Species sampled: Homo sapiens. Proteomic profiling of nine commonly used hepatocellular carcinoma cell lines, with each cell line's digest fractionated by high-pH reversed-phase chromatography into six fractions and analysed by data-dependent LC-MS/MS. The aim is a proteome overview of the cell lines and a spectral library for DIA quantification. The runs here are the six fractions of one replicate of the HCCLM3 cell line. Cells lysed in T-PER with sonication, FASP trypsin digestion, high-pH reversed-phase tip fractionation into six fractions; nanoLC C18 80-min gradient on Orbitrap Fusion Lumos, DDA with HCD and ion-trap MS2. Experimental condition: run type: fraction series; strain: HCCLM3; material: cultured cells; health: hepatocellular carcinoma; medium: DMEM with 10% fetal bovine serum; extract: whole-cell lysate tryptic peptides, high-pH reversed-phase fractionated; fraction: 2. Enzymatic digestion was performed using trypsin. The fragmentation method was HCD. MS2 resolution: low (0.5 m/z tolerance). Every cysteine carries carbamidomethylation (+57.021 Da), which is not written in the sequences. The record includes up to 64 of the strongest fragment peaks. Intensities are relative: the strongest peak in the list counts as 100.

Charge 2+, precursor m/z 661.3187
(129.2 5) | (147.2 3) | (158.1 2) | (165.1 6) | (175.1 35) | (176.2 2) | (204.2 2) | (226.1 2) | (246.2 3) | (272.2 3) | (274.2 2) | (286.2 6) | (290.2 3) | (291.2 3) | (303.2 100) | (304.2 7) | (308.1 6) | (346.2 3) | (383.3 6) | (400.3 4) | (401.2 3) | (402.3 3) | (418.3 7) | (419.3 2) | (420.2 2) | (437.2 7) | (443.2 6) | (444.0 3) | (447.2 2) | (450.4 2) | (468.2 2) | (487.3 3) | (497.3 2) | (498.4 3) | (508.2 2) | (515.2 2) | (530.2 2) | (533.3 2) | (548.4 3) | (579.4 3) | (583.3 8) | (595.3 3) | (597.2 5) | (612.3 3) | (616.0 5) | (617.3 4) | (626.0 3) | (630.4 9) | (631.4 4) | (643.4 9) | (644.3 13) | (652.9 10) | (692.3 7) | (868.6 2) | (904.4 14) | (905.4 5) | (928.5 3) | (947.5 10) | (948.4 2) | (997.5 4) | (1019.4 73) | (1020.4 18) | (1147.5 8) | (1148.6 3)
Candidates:
#1 FCEVRPDDKR - 0.99
Mods: only the fixed ones
Molecular formula: C55H88N18O18S
Calculated mass: 1320.6245 Da
Error: -1.2 ppm
Backbone bonds with an ion: 7 of 9
Protein match: Protein O-GlcNAcase (OGA, O60502)
Cleavage: one end was not made by the enzyme
Residues whose order the peaks leave open: F1-C2, V4-R5
Explained peaks:
y(1)-NH3 158.1
y(1) 175.1
y(2)-NH3 286.2
b(2)-H2O 290.2
y(2) 303.2
b(2) 308.1
y(3)-H2O 400.3
y(3) 418.3
b(3) 437.2
y(4)-H2O 515.2
y(4) 533.3
y(5)-H2O 612.3
y(5) 630.4
y(5) 13C 631.4
b(5) 692.3
y(7)-NH3 868.6
b(7) 904.4
b(7) 13C 905.4
y(8)-NH3 997.5
b(8) 1019.4
b(8) 13C 1020.4
b(9) 1147.5
b(9) 13C 1148.6